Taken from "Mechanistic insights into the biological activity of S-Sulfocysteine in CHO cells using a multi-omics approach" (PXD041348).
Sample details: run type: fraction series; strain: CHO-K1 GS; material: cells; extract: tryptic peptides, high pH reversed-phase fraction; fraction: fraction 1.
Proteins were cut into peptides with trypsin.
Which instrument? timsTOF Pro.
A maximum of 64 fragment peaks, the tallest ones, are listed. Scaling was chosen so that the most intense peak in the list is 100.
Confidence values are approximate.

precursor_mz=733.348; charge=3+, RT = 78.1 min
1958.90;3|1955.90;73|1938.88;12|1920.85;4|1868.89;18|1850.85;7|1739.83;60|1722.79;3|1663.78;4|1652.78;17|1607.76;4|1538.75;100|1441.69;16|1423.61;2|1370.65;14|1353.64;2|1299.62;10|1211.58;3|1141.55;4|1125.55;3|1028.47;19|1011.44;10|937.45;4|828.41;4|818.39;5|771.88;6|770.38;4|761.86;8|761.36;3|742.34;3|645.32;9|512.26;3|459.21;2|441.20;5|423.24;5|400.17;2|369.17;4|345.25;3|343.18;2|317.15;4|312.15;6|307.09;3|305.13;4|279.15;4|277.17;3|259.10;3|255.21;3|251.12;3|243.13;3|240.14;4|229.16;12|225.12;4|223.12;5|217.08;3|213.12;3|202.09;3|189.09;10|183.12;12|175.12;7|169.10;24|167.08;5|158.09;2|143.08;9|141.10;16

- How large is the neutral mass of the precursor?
  Computed: 2197.022 Da. Method: (m/z − 1.00728) × 3.

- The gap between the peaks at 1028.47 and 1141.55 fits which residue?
  The step is 113.08; leucine or isoleucine (L/I) has residue mass 113.08 and matches it.

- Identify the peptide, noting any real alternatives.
  [Acetyl]-SISESNPAAASLPNGDC[Carbamidomethyl]GRPR (prob. 0.99)

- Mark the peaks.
  175.12 is y1+, 645.32 is y5+, 1028.47 is y9+, 1141.55 is y10+, 1299.62 is y12+, 1370.65 is y13+, 1441.69 is y14+, 1538.75 is y15+, 1652.78 is y16+, 1739.83 is y17+, 1868.89 is y18+, 1955.90 is y19+, 243.13 is b2+, 459.21 is b4+, 158.09 is y1-NH3+, 742.34 is y6-H2O+, 1011.44 is y9-NH3+, 1211.58 is y11-NH3+, 1353.64 is y13-NH3+, 761.36 is y15-NH3++, 818.39 is y16-NH3++, 1722.79 is y17-NH3+, 1850.85 is y18-H2O+, 1938.88 is y19-NH3+, 225.12 is b2-H2O+, 312.15 is b3-H2O+, 441.20 is b4-H2O+, 141.10 is int PA-CO, 143.08 is int AA, 169.10 is int PA, 189.09 is int SE-CO, 217.08 is int SE, 240.14 is int PAA